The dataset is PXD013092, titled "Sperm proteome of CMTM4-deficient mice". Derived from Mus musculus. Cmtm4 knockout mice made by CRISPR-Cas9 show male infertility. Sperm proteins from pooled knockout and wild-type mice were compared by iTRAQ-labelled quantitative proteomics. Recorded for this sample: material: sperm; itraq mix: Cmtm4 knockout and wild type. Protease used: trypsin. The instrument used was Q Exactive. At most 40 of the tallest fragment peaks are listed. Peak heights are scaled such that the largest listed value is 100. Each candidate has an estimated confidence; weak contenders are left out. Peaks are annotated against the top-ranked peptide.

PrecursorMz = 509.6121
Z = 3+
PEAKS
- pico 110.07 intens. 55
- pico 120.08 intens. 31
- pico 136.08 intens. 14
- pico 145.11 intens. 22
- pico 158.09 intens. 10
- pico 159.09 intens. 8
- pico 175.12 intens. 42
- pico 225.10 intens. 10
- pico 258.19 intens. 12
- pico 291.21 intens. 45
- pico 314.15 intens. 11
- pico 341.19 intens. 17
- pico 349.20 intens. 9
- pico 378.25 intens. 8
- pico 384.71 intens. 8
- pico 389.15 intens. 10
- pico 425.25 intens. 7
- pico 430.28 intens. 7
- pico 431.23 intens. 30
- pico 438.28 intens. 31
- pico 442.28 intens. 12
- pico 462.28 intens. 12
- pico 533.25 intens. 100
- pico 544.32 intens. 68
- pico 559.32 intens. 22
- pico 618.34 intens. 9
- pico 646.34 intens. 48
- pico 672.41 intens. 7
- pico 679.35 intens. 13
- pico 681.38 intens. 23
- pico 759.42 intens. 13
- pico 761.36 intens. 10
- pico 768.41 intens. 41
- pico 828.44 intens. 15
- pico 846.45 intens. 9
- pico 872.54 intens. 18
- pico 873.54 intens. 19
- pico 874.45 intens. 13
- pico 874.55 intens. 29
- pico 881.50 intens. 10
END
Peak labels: H immonium = 110.07; cleaved tag = 145.11; y1-NH3 = 158.09; y1 = 175.12; internal-SH = 225.10; b1 = 258.19; y5²⁺ = 341.19; y6²⁺ = 384.71; internal-C[Carbamidomethyl]DL = 389.15; y3 = 431.23; b3 = 533.25; y4 = 544.32; a4 = 618.34; b4 = 646.34; y5 = 681.38; b5 = 759.42; y6 = 768.41; b6-H2O = 828.44; b6 = 846.45; y7 = 881.50
Suggested sequence: [iTRAQ4plex]-LC[Carbamidomethyl]DLLSHLQQR
Chance of being right: 99%
Runners-up: none in contention
Modifications: an iTRAQ 4-plex tag on the N-terminus and carbamidomethylation on C2 | Mass error: -0.8 ppm | Backbone bonds with an ion: 8 of 10 | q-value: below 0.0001 | Species: Mus musculus | Observed mass: 1525.814 Da | Order not fixed by the main ion series: C2-D3